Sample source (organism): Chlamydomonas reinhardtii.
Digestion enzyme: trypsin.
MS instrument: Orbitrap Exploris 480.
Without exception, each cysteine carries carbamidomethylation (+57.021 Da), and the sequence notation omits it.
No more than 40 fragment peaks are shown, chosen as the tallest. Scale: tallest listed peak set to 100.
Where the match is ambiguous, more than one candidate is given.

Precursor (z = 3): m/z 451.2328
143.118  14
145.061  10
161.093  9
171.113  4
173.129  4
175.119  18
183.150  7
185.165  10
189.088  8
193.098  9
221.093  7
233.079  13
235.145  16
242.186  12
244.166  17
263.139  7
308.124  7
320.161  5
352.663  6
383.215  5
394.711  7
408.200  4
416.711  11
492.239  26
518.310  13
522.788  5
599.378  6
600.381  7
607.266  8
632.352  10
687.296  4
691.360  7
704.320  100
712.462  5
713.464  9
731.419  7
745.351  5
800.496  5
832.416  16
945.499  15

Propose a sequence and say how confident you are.
SGYVLKPDWMR
Est. probability: 0.99
Other candidates: n/a

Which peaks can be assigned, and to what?
- y1, 175.119
- y3, 492.239
- y4, 607.266
- y5, 704.320
- y5 2+, 352.663
- y6, 832.416
- y6 2+, 416.711
- y7, 945.499
- y8 2+, 522.788
- b2, 145.061
- b3, 308.124
- y5-NH3, 687.296
- y6-NH3 2+, 408.200
- GY-CO internal, 193.098
- GY internal, 221.093
- YV-CO internal, 235.145
- LK internal, 242.186
- YV internal, 263.139
- GYV internal, 320.161